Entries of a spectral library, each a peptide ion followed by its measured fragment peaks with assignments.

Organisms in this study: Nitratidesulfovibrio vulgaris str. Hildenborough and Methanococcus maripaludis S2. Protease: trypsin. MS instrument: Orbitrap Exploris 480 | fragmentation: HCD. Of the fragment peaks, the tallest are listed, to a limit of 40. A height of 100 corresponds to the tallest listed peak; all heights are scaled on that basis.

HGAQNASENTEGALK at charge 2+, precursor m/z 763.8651
110.071 100 immonium H
129.102 36 y1-H2O
147.113 39 y1
195.088 73 b2
248.116 20 b3-H2O
260.197 41 y2
266.126 28 b3
388.256 47 y4
394.184 26 b4
496.714 19 b10-H2O^2+
505.716 19 b10^2+
508.228 26 b5
513.796 55
517.300 13 y5
561.236 17 b11-H2O^2+
579.265 29 b6
589.744 20 b12-H2O^2+
590.239 24 b12-NH3^2+
598.751 21 b12^2+
699.372 27
704.325 19
727.374 14
732.387 17 y7
745.391 23
746.354 23
754.857 86 parent-H2O^2+
795.336 19 b8
909.383 18 b9
948.459 48 y9
1019.508 37 y10
1133.552 39 y11
1139.472 21 b11
1196.492 17 b12
1239.547 14
1244.581 15 y12-NH3
1261.604 25 y12
1267.531 54 b13
1332.640 47 y13
1380.623 32 b14
1389.663 58 y14
Probability: 99%

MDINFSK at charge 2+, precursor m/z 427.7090
104.053 91 immonium M
120.081 14 immonium F
129.103 50 y1-H2O
136.076 62
143.118 21
147.113 14 y1
157.134 29
174.059 12
175.120 9
185.165 20
187.108 18
201.070 13
201.124 18
207.113 22
213.160 19
216.098 22
219.080 18 a2
228.135 12
234.147 19 y2
247.076 22 b2
278.114 16
343.162 25 internal DIN
369.213 14
375.227 17
381.214 22 y3
417.221 32
462.234 11 internal INFS
474.268 14
495.257 35 y4
530.305 30
539.304 13
608.342 47 y5
621.337 42
627.383 19
628.386 57
643.390 38
692.375 23
723.369 100 y6
749.445 33
820.476 9
Probability: 99%

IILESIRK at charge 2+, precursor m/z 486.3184
110.071 3
129.102 10 y1-H2O
130.086 4 y1-NH3
136.076 1
147.113 6 y1
199.181 50 a2
215.140 2 internal LE-CO
223.157 2
227.176 24 b2
243.135 2 internal LE
246.182 3
251.152 2
340.261 2 b3
357.217 1
373.233 15 y6^2+
373.291 1
375.235 2
416.299 2 y3
429.775 10 y7^2+
478.277 1
494.259 3
503.331 14 y4
504.277 2
599.355 2
612.349 6
614.365 1 y5-H2O
617.362 10
632.374 26 y5
697.435 3
721.393 1
725.433 7
727.443 2 y6-H2O
728.432 3 y6-NH3
730.460 1
735.893 1
745.458 100 y6
796.509 2
824.502 2
825.502 3
858.542 12 y7
Probability: 99%

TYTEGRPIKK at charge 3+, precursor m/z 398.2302
101.071 8
110.072 4
129.103 51 y1-H2O
130.087 18 y1-NH3
136.076 29 immonium Y
147.113 28 y1
175.120 5
192.103 8
193.098 5
203.103 11 internal TE-CO
231.099 6 internal TE
237.124 100 a2
265.120 11 b2
275.209 5 y2
284.093 17
349.738 9 y6^2+
392.226 4 parent-H2O^3+
405.255 4 y7-H2O^2+
414.260 9 y7^2+
444.224 4 internal TEGR
455.779 14 y8-H2O^2+
464.784 83 y8^2+
469.776 4
485.346 3 y4
525.308 5
537.315 8 y9-H2O^2+
546.317 20 y9^2+
552.364 12
566.312 4
626.362 7
654.362 10
671.390 5
681.415 10
698.471 17 y6
699.457 4
782.455 31
800.465 8
827.510 10 y7
928.558 5 y8
945.520 5
Probability: 99%

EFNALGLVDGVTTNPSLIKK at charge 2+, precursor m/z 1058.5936
129.103 20 y1-H2O
275.208 19 y2
277.119 14 b2
361.152 10
373.151 52 b3-H2O
388.294 12 y3
391.162 49 b3
434.204 11 a4
444.189 40 b4-H2O
445.183 11
462.199 75 b4
530.262 20
547.290 15 a5
557.272 11 b5-H2O
558.260 10 b5-NH3
575.284 23 b5
614.296 22 b6-H2O
615.282 26 b6-NH3
632.305 24 b6
685.463 56 y6
700.369 11
727.383 14 b7-H2O
728.366 29 b7-NH3
745.390 23 b7
771.453 11 y15^2+
799.510 16 y7
827.438 13 b8-NH3
844.460 11 b8
900.559 17 y8
1001.602 55 y9
1049.591 17 parent-H2O^2+
1050.080 25 parent-NH3^2+
1050.567 11
1100.671 12 y10
1157.693 67 y11
1272.720 100 y12
1371.789 75 y13
1484.880 22 y14
1541.895 85 y15
1654.991 17 y16
Probability: 99%

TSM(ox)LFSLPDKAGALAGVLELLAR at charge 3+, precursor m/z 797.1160
104.053 9 immonium M
120.081 14 immonium F
129.103 20
136.077 8
175.120 11 y1
187.073 9
246.157 12 y2
336.124 29 b3
341.183 19 internal PDK
359.242 9 y3
412.224 7 internal PDKA
449.209 19 b4
472.329 19 y4
540.281 27 internal PDKAGA
596.277 10 b5
601.373 36 y5
631.323 8
653.365 26
683.404 9
714.457 55 y6
724.402 20
778.397 9
781.428 14
813.526 15 y7
854.013 14 y17^2+
870.546 100 y8
897.535 30 y18^2+
910.993 21
941.583 71 y9
943.605 7
971.070 36 y19^2+
1009.567 11
1027.612 19 y20^2+
1054.674 23 y10
1059.638 12
1182.724 26 y12
1206.723 8
1253.751 18 y13
1335.661 10 b13
1336.699 8
Probability: 99%